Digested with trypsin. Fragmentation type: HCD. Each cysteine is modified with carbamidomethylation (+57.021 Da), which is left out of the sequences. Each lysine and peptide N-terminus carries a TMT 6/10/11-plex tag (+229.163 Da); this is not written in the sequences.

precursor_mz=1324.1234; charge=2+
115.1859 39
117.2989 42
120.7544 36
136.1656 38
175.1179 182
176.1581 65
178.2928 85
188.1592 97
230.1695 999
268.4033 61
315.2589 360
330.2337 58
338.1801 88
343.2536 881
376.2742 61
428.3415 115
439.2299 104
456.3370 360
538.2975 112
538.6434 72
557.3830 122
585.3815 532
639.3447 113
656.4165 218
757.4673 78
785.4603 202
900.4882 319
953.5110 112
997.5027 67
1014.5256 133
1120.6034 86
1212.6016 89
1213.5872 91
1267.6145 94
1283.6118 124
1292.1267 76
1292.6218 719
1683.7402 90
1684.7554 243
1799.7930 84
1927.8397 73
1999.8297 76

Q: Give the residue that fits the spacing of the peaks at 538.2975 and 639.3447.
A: A residue mass of 101.0477, that of threonine (T), matches the observed gap of 101.0472.

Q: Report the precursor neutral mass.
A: M = (m/z − 1.00728) × 2 = 2646.232 Da.

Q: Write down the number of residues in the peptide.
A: A total of 20 residues.

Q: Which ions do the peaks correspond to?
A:
y1: 175.12
cleaved tag: 230.17
a1: 315.26
y2: 338.18
b1: 343.25
a2: 428.34
y3: 439.23
b2: 456.34
y4: 538.30
a3: 557.38
b3: 585.38
y5: 639.34
b4: 656.42
a5: 757.47
b5: 785.46
b6: 900.49
y8: 953.51
b7-NH3: 997.50
b7: 1014.53
y10: 1212.60
parent-CH4SO²⁺: 1292.13

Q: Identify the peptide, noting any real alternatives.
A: LIEAEDNM[+15.9949]NCQMSNITVTYR (95%)

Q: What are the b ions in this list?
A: b1, b2, b3, b4, b5, b6 and b7.

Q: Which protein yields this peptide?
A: Small nuclear ribonucleoprotein Sm D3 (SNRPD3, P62318, Homo sapiens), residues 32 to 51; the same sequence is also encoded elsewhere (other genes: 1).